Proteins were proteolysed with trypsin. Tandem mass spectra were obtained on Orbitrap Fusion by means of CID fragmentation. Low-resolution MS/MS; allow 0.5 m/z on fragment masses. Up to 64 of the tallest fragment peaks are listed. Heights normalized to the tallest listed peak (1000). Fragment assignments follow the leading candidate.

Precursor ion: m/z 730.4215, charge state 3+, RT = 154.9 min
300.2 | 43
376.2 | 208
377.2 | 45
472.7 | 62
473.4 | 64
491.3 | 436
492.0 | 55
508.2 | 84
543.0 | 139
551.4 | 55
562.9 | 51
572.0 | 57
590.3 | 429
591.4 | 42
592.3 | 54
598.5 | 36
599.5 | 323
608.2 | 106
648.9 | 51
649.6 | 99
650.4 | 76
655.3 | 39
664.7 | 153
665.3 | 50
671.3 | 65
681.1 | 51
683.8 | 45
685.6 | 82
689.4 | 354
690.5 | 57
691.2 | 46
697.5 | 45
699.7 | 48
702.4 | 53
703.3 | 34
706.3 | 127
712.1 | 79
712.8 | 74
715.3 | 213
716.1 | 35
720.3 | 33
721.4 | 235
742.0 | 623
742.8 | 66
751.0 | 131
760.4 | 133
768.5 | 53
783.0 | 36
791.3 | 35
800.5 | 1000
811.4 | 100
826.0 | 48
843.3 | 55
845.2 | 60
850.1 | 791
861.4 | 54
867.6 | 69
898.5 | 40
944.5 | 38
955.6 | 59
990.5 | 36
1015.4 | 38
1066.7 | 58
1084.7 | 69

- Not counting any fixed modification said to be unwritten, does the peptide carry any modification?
  Yes, list a TMT 6/10/11-plex tag on the N-terminus and a TMT 6/10/11-plex tag on K17.

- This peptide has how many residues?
  17 residues.

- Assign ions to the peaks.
  376.2	y1
377.2	y1 isotope
491.3	y2
508.2	b8++
543.0	b9-H2O++
590.3	y3
591.4	y3 isotope
599.5	b10-H2O++
608.2	b10++
664.7	b11++ or y11-NH3++
689.4	y4
690.5	y4 isotope
706.3	b12-H2O++
715.3	b12++
742.0	b13-H2O++
751.0	b13++
760.4	y5
800.5	b14++
850.1	b15++
861.4	y6
944.5	b7
1015.4	b8

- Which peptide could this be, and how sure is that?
  [TMT6plex]-SEVDGQVASLLTAVVDK[TMT6plex]
Confidence: 0.99

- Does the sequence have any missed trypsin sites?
  No, none.

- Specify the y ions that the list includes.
  y1, y2, y3, y4, y5 and y6.

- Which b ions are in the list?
  b7, b8, b10, b12, b13, b14 and b15.

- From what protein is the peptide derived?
  Transcription factor IIIC-gamma subunit (PAPYR_5719, A0ABQ8ULD2), residues 563 to 579.